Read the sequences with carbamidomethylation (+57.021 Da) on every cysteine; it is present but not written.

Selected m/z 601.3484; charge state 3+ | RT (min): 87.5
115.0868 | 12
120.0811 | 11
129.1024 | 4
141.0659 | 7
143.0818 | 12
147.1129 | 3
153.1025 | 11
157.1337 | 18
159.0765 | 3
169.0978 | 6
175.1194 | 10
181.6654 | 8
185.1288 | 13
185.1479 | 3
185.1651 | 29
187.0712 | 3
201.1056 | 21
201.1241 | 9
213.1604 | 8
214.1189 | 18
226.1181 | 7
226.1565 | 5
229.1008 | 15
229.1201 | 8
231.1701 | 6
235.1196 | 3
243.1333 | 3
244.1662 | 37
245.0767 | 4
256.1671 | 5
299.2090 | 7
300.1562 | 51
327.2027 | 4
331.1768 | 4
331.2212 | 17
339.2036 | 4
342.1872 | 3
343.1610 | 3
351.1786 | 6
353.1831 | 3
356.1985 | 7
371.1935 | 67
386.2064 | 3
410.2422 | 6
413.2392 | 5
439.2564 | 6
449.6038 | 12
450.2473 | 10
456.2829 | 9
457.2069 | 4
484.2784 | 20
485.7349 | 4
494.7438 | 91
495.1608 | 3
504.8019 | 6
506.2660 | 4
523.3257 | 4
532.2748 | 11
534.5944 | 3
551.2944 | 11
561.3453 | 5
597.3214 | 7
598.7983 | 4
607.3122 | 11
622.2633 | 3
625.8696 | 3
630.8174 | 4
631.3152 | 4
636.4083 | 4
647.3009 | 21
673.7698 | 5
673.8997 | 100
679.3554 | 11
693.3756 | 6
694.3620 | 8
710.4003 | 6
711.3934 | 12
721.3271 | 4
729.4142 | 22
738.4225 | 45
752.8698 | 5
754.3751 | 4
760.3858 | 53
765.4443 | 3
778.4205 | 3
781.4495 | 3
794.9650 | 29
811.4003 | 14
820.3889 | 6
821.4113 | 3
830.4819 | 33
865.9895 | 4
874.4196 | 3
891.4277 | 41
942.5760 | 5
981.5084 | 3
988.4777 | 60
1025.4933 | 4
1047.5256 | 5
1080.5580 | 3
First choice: AAAIEPQLALLPPADRR
ID confidence: high, 99%
Other contenders: -
Mods: none; Chemical formula: C80H136N24O23; Explained intensity: 30%; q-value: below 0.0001; Precursor neutral mass: 1801.023 Da; Stretches of unproven order: P6-Q7, A9-L11, P12-D15
Peaks accounted for:
175.1194	y1
331.2212	y2
711.3934	y6
356.1985	y6 2+
504.8019	y9 2+
561.3453	y10 2+
673.8997	y12 2+
738.4225	y13 2+
794.9650	y14 2+
830.4819	y15 2+
143.0818	b2
214.1189	b3
327.2027	b4
693.3756	y6-H2O
694.3620	y6-NH3
729.4142	y13-H2O 2+
115.0868	a2
299.2090	a4
256.1671	internal-AAI
339.2036	internal-PQL
410.2422	internal-PQLA
523.3257	internal-PQLAL
636.4083	internal-PQLALL
Further peaks fit a co-eluting peptide: ADNSPHVVAVGFTFDPK [z=3] - y1 147.1129, b2 187.0712, y2 244.1662, y5 607.3122, b6 622.2633, b7 721.3271, y6 754.3751, y7 811.4003, b9 891.4277, y9 981.5084, b11 1047.5256

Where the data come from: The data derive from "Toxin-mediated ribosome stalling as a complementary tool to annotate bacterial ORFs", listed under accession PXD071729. The biological material was derived from Mycobacterium tuberculosis H37Rv. Protease for the digest: trypsin. Spectrometer: Orbitrap Eclipse.